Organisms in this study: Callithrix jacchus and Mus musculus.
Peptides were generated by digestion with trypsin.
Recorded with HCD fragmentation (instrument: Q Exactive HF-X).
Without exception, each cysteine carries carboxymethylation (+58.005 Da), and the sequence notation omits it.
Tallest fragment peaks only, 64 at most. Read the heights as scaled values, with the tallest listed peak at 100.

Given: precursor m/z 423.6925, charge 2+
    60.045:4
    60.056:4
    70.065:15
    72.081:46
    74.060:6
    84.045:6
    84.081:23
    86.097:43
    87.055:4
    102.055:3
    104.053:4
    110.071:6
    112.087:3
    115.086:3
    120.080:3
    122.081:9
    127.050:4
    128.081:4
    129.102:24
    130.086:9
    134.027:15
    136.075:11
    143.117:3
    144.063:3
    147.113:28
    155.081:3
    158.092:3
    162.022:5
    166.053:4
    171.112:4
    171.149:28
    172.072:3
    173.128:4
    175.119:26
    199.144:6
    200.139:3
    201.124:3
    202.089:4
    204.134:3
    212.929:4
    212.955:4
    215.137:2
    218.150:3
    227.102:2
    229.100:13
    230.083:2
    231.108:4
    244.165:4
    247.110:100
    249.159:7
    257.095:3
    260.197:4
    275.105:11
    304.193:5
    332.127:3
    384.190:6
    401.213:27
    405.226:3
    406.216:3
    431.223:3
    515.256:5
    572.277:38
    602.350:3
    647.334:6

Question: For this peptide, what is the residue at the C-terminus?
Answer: It is arginine (R).

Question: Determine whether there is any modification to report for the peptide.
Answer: No modification to report.

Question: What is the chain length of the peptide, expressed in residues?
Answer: Peptide length = 7 residues.

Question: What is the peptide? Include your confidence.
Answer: CLGNPER
Match confidence: high
Close rivals: none close

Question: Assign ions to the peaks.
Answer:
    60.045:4 [n/a]
    60.056:4 [n/a]
    70.065:15 [P immonium]
    72.081:46 [n/a]
    74.060:6 [n/a]
    84.045:6 [E-H2O immonium]
    84.081:23 [n/a]
    86.097:43 [L/I immonium]
    87.055:4 [N immonium]
    102.055:3 [E immonium]
    104.053:4 [n/a]
    110.071:6 [n/a]
    112.087:3 [R-NH3 immonium]
    115.086:3 [n/a]
    120.080:3 [n/a]
    122.081:9 [n/a]
    127.050:4 [n/a]
    128.081:4 [n/a]
    129.102:24 [n/a]
    130.086:9 [n/a]
    134.027:15 [a1]
    136.075:11 [n/a]
    143.117:3 [int. LG-CO]
    144.063:3 [n/a]
    147.113:28 [n/a]
    155.081:3 [n/a]
    158.092:3 [y1-NH3]
    162.022:5 [n/a]
    166.053:4 [n/a]
    171.112:4 [int. LG]
    171.149:28 [n/a]
    172.072:3 [int. GN]
    173.128:4 [n/a]
    175.119:26 [y1]
    199.144:6 [n/a]
    200.139:3 [n/a]
    201.124:3 [n/a]
    202.089:4 [n/a]
    204.134:3 [n/a]
    212.929:4 [n/a]
    212.955:4 [n/a]
    215.137:2 [n/a]
    218.150:3 [n/a]
    227.102:2 [int. PE]
    229.100:13 [n/a]
    230.083:2 [n/a]
    231.108:4 [n/a]
    244.165:4 [n/a]
    247.110:100 [a2]
    249.159:7 [n/a]
    257.095:3 [b2-H2O]
    260.197:4 [n/a]
    275.105:11 [b2]
    304.193:5 [n/a]
    332.127:3 [b3]
    384.190:6 [y3-NH3]
    401.213:27 [y3]
    405.226:3 [n/a]
    406.216:3 [n/a]
    431.223:3 [n/a]
    515.256:5 [y4]
    572.277:38 [y5]
    602.350:3 [n/a]
    647.334:6 [n/a]

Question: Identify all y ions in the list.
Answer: y1, y3, y4 and y5.

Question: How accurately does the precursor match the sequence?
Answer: From the calculated m/z, 423.6924, an error of +0.3 ppm follows.

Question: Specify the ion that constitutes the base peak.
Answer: m/z 247.110 is due to a2, that is, the first 2 residues (CL), charge 1+, minus CO.